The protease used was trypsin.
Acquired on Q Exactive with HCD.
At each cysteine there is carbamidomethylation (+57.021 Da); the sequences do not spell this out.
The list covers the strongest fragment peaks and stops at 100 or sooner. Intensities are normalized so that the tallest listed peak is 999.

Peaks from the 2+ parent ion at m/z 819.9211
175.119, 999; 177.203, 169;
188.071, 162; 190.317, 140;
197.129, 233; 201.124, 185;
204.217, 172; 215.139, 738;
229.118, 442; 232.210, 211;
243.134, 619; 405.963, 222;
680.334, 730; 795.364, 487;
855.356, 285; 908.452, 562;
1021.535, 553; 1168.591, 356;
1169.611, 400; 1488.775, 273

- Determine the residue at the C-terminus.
  Residue: arginine (R).

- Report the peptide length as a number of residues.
  Its length is 13 residues.

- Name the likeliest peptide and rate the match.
  1. ELVEFILDQVYDR: 0.99

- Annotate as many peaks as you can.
  175.119 (y1+) | 201.124 (int VE-CO) | 215.139 (a2+) | 229.118 (int VE) | 243.134 (b2+) | 680.334 (y5+) | 795.364 (y6+) | 908.452 (y7+) | 1021.535 (y8+) | 1168.591 (y9+) | 1169.611 (b10-NH3+)

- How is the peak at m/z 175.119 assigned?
  At m/z 175.119 the ion is y1+, which denotes the last residue (R), charge 1+.

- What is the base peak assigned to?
  m/z 175.119 is y1+: the last residue (R), charge 1+.

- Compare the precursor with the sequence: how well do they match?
  Calculated m/z: 819.9223; error: -1.5 ppm.

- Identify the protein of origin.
  Histone-lysine N-methyltransferase, H3 lysine-79 specific (MMYC01_204741, A0A175W603), residues 310 to 322.